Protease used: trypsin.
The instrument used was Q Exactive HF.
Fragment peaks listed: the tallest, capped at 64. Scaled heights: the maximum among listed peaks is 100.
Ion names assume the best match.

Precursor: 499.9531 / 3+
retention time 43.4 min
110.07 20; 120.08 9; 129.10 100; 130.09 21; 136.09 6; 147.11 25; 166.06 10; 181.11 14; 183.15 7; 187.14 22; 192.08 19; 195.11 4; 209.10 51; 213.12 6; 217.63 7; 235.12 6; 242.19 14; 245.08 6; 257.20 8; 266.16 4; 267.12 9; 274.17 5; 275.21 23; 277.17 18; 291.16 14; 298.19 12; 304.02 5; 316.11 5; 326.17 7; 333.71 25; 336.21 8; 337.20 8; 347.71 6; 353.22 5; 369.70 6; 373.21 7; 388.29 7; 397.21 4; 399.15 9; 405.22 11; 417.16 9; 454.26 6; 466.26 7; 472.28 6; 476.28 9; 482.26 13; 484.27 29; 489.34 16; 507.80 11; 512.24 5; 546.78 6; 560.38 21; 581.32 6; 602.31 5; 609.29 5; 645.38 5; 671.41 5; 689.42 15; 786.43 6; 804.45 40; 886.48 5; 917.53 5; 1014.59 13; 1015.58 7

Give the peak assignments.
129.10 y_1-H2O
209.10 b_2
804.45 y_7
484.27 b_4
147.11 y_1
275.21 y_2
130.09 y_1-NH3
560.38 y_5
110.07 H immonium
489.34 y_4
689.42 y_6
242.19 int IK
181.11 a_2
291.16 b_5^2+
1014.59 y_9
405.22 b_7^2+
507.80 y_9^2+
476.28 y_12^3+
417.16 int DEAT
120.08 F immonium
337.20 b_3
336.21 y_6-H2O^2+
257.20 y_2-H2O
326.17 int PLD
388.29 y_3
466.26 b_4-H2O
245.08 int DE
347.71 b_6^2+
581.32 b_5
786.43 y_7-H2O
546.78 b_10-H2O^2+
917.53 y_8
316.11 int DEA
645.38 y_11^2+
671.41 y_6-H2O
266.16 int HK

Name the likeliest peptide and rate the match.
AHKFPLDEATIKK
Reliability: 0.99